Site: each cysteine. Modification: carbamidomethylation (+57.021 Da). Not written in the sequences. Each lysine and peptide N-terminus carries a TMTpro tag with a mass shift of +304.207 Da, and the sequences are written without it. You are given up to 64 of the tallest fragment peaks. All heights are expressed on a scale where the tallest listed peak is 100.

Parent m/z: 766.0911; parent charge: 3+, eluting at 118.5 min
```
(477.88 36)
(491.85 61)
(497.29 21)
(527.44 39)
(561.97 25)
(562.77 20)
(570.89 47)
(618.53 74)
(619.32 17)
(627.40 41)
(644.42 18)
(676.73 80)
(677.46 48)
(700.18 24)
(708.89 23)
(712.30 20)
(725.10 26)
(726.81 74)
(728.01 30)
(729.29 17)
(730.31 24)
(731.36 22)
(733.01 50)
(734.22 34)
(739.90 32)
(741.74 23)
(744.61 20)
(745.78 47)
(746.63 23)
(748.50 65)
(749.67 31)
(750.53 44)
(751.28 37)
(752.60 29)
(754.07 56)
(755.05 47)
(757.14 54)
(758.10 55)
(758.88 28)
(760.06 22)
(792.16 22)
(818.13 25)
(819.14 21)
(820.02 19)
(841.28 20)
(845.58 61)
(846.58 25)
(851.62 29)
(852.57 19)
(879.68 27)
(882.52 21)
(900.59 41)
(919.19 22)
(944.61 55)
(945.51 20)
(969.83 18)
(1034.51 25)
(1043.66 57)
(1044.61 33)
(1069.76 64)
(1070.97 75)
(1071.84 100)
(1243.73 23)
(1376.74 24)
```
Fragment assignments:
m/z 497.29: y4
m/z 644.42: y5
m/z 944.61: y8
m/z 1043.66: y9
m/z 1243.73: y11
m/z 748.50: b4
m/z 491.85: b6^2+
m/z 527.44: b7^2+
m/z 570.89: b8^2+
m/z 900.59: b14^2+
m/z 818.13: b13-H2O^2+
m/z 627.40: b9^2+ or y17^3+
m/z 726.81: y13^2+ or b11^2+
m/z 845.58: b5 or y7
m/z 749.67: b4 isotope
m/z 945.51: y8 isotope
m/z 1044.61: y9 isotope
Assignment: LLCGPHASIVVSNFPQPR
Estimated confidence: firm, 99%
Mods: only the fixed ones
Error: +1.4 ppm
Share of listed intensity explained: 31%
Protein match: Phospholipid-transporting ATPase ABCA3 (ABCA3, Q99758)
Measured neutral mass: 2295.251 Da

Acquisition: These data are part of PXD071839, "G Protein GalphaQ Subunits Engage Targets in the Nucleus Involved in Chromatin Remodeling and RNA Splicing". The specimen is from Homo sapiens. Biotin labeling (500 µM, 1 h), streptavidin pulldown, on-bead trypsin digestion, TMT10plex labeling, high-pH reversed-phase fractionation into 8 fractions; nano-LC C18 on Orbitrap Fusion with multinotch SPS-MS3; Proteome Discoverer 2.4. The sample: strain: HEK293A; material: cells; extract: streptavidin pulldown of biotinylated proteins; multiplexed conditions: Galphaq(Q209L)-TurboID, Galphaq(wild type)-TurboID, TurboID-CaaX control. enzyme=trypsin. For these measurements the instrument was Orbitrap Fusion and fragmentation was done by CID. The fragment scans are low resolution (about ±0.5 m/z).